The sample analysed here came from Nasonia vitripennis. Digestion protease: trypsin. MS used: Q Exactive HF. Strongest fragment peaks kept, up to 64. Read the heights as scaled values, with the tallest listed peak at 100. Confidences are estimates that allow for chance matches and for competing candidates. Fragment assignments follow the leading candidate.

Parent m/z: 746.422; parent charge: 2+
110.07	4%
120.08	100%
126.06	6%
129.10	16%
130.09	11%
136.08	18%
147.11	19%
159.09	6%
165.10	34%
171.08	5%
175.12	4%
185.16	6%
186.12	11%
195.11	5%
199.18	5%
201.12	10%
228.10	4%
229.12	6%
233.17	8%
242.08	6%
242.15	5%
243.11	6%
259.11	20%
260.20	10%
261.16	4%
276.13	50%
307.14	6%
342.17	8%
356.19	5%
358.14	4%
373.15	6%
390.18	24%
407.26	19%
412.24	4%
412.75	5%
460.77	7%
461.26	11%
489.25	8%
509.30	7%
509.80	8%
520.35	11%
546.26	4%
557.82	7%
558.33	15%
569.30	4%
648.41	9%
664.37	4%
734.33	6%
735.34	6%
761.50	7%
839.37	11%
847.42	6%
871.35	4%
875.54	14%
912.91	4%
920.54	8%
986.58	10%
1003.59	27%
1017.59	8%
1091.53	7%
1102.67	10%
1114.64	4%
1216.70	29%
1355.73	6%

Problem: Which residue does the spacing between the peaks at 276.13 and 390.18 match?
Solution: The observed gap, 114.05, agrees with the residue mass of asparagine (N), 114.04.

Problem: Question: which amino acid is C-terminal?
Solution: It is lysine (K).

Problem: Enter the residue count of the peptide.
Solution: 12 residues.

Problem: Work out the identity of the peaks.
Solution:
* 147.11 = y1 +K
* 260.20 = y2 +I
* 407.26 = y3 +F
* 520.35 = y4 +I
* 648.41 = y5 +Q
* 761.50 = y6 +L
* 875.54 = y7 +N
* 1003.59 = y8 +Q
* 1102.67 = y9 +V
* 1216.70 = y10 +N
* 276.13 = b2 +FQ
* 390.18 = b3 +N
* 489.25 = b4 +V
* 129.10 = y1-H2O
* 130.09 = y1-NH3
* 986.58 = y8-NH3
* 664.37 = y11-NH3++
* 259.11 = b2-NH3
* 373.15 = b3-NH3
* 233.17 = int IF-CO
* 242.15 = int LQ
* 243.11 = int QN
* 261.16 = int IF
* 356.19 = int QNL
* 120.08 = F immonium

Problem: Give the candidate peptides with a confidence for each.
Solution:
1. FQNVQNLQIFIK (confidence 99%)

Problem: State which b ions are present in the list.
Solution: b2, b3 and b4.